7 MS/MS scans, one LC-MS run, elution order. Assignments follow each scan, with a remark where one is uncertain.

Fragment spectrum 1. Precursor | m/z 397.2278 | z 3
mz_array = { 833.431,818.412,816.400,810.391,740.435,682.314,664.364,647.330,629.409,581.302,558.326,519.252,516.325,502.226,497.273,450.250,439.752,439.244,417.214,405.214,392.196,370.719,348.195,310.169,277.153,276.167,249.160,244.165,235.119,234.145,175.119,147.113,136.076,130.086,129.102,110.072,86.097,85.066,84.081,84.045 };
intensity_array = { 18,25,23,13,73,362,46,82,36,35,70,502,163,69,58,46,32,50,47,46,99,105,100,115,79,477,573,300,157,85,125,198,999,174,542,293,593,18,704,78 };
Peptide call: KSPHPQSALPK
Confidence: firm
Peak assignments: {"immonium Q-NH3": 84.045, "immonium K-NH3": 84.081, "immonium L/I": 86.097, "immonium H": 110.072, "y1-H2O": 129.102, "y1-NH3": 130.086, "y1": 147.113, "y2": 244.165, "y5-H2O^2+": 249.160, "y7^2+": 370.719, "b8^2+": 417.214, "y8^2+": 439.244, "b4": 450.250, "internal PQSAL": 497.273, "y7": 740.435, "b8-NH3": 816.400, "b8": 833.431}

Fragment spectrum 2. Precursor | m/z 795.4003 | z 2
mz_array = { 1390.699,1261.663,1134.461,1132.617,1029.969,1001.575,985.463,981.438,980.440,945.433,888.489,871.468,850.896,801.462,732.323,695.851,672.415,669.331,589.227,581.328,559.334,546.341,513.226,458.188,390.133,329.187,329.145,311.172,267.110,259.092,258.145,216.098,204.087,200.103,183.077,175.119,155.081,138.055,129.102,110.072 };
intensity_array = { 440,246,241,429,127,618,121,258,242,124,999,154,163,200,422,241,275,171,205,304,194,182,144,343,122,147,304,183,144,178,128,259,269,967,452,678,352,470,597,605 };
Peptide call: AQEEMISELRQQK
Confidence: firm
Peak assignments: {"y1-H2O": 129.102, "b2-NH3": 183.077, "b2": 200.103, "y2-NH3": 258.145, "internal EE": 259.092, "b3": 329.145, "internal EEM": 390.133, "b4": 458.188, "y4": 559.334, "b5": 589.227, "y5": 672.415, "y11^2+": 695.851, "y6": 801.462, "y7-NH3": 871.468, "y7": 888.489, "y8": 1001.575, "y9": 1132.617, "y10": 1261.663, "y11": 1390.699}

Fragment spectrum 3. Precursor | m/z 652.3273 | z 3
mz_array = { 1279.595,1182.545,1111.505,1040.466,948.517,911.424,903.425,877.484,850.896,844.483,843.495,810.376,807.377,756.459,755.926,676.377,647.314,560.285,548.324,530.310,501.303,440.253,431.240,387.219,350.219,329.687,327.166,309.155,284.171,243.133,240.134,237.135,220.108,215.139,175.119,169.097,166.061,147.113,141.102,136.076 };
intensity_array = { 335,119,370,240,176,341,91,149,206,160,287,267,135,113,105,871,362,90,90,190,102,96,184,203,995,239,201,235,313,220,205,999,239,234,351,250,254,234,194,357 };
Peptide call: VHLPTQPAAETYSEFHK
Confidence: firm
Peak assignments: {"immonium Y": 136.076, "internal PA-CO": 141.102, "y1": 147.113, "internal PA": 169.097, "b2": 237.135, "internal PAA": 240.134, "y2": 284.171, "internal PTQ-H2O": 309.155, "internal PTQ": 327.166, "b6-H2O^2+": 329.687, "b3": 350.219, "b7^2+": 387.219, "y3": 431.240, "internal LPTQ": 440.253, "b5-H2O": 530.310, "b5": 548.324, "y4": 560.285, "y5": 647.314, "b6": 676.377, "y6": 810.376, "y7": 911.424, "y8": 1040.466, "y9": 1111.505, "y10": 1182.545, "y11": 1279.595}

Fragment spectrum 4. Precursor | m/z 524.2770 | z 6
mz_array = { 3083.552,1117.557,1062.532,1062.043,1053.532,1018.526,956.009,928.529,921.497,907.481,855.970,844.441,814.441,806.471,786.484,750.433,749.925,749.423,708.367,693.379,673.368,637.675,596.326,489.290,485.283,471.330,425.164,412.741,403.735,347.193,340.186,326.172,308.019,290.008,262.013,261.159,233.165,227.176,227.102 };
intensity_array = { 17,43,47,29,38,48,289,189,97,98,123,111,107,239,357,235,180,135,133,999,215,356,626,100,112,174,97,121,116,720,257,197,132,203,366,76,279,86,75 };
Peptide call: ELRPQGLPRPKPEPDAEPDPDLPGGGLHR
Confidence: good
Peak assignments: {"internal PE": 227.102, "internal PDL": 326.172, "y10^3+": 340.186, "y7^2+": 347.193, "y8^2+": 403.735, "internal PDPD": 425.164, "y6": 596.326, "b17^3+": 637.675, "y7": 693.379, "b19^3+": 708.367, "b13^2+": 749.925, "b13^2+ M+1": 750.433, "y8": 806.471, "b15^2+": 855.970, "y9": 921.497, "b17^2+": 956.009, "b19-NH3^2+": 1053.532, "b19^2+": 1062.043}

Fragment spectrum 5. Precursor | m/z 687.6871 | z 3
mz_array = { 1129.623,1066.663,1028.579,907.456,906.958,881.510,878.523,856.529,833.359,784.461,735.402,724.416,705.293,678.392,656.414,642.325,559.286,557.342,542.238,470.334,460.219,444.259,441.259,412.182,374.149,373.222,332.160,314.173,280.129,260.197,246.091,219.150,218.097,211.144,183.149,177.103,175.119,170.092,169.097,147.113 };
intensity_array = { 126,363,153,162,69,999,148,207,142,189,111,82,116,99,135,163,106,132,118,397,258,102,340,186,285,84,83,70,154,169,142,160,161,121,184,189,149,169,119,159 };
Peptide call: NMQPAYQVTFPGQEPILK
Confidence: firm
Peak assignments: {"y1": 147.113, "internal PA": 169.097, "internal PI-CO": 183.149, "internal PI": 211.144, "a2": 218.097, "b2": 246.091, "y2": 260.197, "internal PAY": 332.160, "b3": 374.149, "internal PGQE": 412.182, "y8^2+": 441.259, "internal QPAY": 460.219, "y4": 470.334, "b5": 542.238, "internal PAYQV": 559.286, "y7": 784.461, "b7": 833.359, "y8": 881.510, "y9": 1028.579, "y10": 1129.623}

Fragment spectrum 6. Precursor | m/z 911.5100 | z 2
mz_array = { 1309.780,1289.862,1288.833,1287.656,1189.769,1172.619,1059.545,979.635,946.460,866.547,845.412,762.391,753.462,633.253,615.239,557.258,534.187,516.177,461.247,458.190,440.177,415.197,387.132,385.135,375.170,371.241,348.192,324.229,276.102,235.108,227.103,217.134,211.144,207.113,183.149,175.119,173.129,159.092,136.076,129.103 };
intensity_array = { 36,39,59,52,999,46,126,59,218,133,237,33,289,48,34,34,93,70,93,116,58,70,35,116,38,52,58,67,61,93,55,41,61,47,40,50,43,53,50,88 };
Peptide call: EESGMVPLIIPVSVPVR
Confidence: good
Peak assignments: {"y1": 175.119, "internal PL-CO": 183.149, "internal PL": 211.144, "internal SGM": 276.102, "internal PLI": 324.229, "y3": 371.241, "internal SGMV": 375.170, "b4-H2O": 385.135, "b5-H2O": 516.177, "b5": 534.187, "b6": 633.253, "y7": 753.462, "y8": 866.547, "y9": 979.635, "y11": 1189.769, "y12": 1288.833}
Probably co-isolated: SFIWDLITPTADGQTR (2+, m/z 910.96): b2 235.108, b3 348.192, y4 461.247, y8 845.412, y9 946.460, y10 1059.545, y12 1287.656

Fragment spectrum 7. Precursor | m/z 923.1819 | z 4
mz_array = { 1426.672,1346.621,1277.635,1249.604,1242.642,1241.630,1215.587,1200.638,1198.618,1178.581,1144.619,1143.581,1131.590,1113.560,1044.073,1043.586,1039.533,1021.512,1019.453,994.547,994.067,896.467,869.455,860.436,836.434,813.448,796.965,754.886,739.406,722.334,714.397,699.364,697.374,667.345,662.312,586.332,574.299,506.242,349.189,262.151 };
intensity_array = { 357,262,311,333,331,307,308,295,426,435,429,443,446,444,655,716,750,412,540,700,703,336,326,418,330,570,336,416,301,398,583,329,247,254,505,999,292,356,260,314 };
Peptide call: VSGGLDAVLGPSDEELLASLDESEESAANNDVAMER
Confidence: tentative
Peak assignments: {"y4": 506.242, "b8": 699.364, "y9": 1019.453, "b15": 1426.672}

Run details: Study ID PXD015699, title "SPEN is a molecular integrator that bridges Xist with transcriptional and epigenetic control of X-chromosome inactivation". The sample under study is from Mus musculus. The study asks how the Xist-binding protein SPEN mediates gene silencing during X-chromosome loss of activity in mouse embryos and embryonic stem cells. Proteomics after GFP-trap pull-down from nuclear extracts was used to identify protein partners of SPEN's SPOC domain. Sample details: material: nuclear extract; extract: GFP-trap immunoprecipitate. The digestion used trypsin. The measurements used Q Exactive HF-X as the mass spectrometer and HCD for fragmentation.